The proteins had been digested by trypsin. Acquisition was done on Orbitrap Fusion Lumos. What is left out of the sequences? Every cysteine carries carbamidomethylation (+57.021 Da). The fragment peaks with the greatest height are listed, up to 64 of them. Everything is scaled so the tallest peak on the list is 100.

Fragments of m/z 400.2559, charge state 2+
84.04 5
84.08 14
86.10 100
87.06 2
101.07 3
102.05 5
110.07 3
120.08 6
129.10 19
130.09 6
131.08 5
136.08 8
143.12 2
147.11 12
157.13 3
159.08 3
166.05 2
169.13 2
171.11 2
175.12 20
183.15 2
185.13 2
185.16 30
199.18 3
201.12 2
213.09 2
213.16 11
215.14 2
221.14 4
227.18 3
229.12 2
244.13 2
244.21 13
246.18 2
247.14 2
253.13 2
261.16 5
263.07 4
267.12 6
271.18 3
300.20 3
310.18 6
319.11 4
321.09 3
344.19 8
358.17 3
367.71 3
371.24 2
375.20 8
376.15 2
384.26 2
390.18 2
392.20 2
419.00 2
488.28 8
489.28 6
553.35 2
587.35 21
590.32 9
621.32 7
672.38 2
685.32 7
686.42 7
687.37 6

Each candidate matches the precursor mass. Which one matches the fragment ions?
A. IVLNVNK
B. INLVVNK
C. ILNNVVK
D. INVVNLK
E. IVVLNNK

Answer: E (IVVLNNK). Compare the matched b and y ions: 5 for A, 3 for B, 4 for C, 2 for D and 7 for E.

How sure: 99%
Fragment annotation: [(84.08, "imm. K-NH3"), (86.10, "imm. L/I"), (87.06, "imm. N"), (129.10, "y1-H2O"), (130.09, "y1-NH3"), (147.11, "y1"), (185.16, "a2"), (213.16, "b2"), (244.13, "y2-NH3"), (261.16, "y2"), (358.17, "y3-NH3"), (375.20, "y3"), (488.28, "y4"), (587.35, "y5"), (686.42, "y6")]